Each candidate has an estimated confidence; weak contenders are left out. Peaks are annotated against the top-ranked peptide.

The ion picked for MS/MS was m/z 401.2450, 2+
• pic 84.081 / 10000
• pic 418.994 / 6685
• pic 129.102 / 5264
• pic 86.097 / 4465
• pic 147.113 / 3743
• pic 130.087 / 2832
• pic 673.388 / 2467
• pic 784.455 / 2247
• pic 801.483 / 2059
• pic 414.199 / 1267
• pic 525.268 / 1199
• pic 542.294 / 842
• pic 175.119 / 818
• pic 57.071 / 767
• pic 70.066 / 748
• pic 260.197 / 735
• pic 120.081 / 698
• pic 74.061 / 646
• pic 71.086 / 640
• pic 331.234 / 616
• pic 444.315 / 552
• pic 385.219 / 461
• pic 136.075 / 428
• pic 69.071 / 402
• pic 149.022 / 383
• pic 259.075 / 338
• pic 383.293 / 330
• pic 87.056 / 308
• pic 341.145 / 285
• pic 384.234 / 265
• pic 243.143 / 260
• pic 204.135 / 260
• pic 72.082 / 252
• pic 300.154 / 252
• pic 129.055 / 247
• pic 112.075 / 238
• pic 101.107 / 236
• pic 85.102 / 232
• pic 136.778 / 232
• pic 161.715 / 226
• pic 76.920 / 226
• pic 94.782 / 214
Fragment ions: [(147.113, "y1+ +K"), (260.197, "y2+ +L"), (331.234, "y3+ +A"), (444.315, "y4+ +L"), (673.388, "y6+ +ND"), (243.143, "b2+ +KN"), (542.294, "b5+ +DLA"), (129.102, "y1-H2O+"), (130.087, "y1-NH3+"), (341.145, "b3-NH3+"), (525.268, "b5-NH3+"), (101.107, "a1+"), (801.483, "parent+"), (300.154, "internal DLA"), (414.199, "internal NDLA"), (84.081, "immonium K-NH3"), (86.097, "immonium L/I"), (87.056, "immonium N")]
Rank 1: KNDLALK 50%; KNDLAIK 50%
Neutral mass: 800.475 Da

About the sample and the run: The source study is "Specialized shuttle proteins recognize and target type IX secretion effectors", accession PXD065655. Organism of origin: Flavobacterium johnsoniae. Sample conditions: strain: CJ1827 (streptomycin-resistant derivative of ATCC 17061); material: cell lysate; medium: Casitone Yeast Extract (CYE); extract: anti-GFP co-immunoprecipitation after DSSO cross-linking. The protein sample was treated with trypsin for digestion. The measurements were made on Q Exactive Plus. Fragments with a clear isotope pattern were recalculated as singly charged ions.